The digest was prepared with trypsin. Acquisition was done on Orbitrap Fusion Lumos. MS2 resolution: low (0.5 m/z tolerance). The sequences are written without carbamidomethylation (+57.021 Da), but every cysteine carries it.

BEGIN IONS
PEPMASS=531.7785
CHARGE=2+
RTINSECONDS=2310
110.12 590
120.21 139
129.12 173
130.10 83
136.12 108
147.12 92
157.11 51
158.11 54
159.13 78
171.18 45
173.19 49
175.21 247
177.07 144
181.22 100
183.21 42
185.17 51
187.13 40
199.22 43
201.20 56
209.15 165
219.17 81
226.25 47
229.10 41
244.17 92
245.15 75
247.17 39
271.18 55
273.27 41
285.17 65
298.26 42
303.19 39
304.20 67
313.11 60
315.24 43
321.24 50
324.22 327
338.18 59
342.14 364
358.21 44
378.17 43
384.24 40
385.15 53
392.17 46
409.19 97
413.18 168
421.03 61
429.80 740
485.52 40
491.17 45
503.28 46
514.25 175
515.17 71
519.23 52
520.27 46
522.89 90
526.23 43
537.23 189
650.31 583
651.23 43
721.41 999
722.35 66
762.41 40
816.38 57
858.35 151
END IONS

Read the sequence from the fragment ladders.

Precursor: m/z 531.7785; charge: 2+; neutral mass: 1061.542 Da.

Series: y; read from: C-terminus; start: water plus a proton (19.018):
y1 175.21: +156.19 = R
y2 338.18: +162.97 = Y
y3 409.19: +71.01 = A
y4 537.23: +128.04 = K/Q
y5 650.31: +113.08 = L/I
y6 721.41: +71.10 = A
y7 858.35: +136.94 = H
MH+ - last y ion: 204.20 = a mass that would fit F + G, or G + M(+15.99)

With a proton (1.007) as the starting point, the b ladder from the N-terminus reads:
b? 342.14: +341.13 = a stretch that the mass alone does not identify
b? 413.18: +71.04 = A
b? 526.23: +113.05 = L/I

Together the steps give [204.20 Da]HAL(K/Q)AYR, with each open stretch written as its mass. Any L could be I.

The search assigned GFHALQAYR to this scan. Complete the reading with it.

GF weighs 204.090, for the gap of 204.20.
Calculated mass 1061.541 Da; observed 1061.542 Da.

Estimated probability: 0.99
Annotated peaks: imm H = 110.12; imm F = 120.21; imm Y = 136.12; y1-H2O = 157.11; y1-NH3 = 158.11; y1 = 175.21; a2 = 177.07; b2-H2O = 187.13; b3-H2O = 324.22; y2 = 338.18; b3 = 342.14; a4 = 385.15; y3-NH3 = 392.17; y3 = 409.19; b4 = 413.18; y7++ = 429.80; y8++ = 503.28; y4-H2O = 519.23; prec-H2O++ = 522.89; b5 = 526.23; y4 = 537.23; y5 = 650.31; y5 isotope = 651.23; y6 = 721.41; y6 isotope = 722.35; y7 = 858.35